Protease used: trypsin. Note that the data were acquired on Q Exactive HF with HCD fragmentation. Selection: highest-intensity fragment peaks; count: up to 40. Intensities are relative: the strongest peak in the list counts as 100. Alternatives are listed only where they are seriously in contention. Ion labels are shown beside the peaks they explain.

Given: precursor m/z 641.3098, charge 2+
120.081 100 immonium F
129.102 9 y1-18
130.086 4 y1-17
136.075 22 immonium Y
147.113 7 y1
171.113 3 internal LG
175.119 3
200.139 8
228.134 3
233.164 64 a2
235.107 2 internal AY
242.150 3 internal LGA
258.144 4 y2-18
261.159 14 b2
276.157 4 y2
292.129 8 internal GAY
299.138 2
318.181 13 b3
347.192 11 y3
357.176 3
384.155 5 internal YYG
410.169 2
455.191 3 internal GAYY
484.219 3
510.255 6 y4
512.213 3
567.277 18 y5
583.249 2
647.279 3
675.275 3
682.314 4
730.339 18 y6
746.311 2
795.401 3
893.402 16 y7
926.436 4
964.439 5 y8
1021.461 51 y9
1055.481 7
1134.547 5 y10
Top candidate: FLGAYYGYAEK
Posterior probability: 0.99
Precursor mass error: -2.1 ppm | Bonds covered: 10 of 10 | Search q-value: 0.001 | Observed mass: 1280.605 Da | Stretches of unproven order: none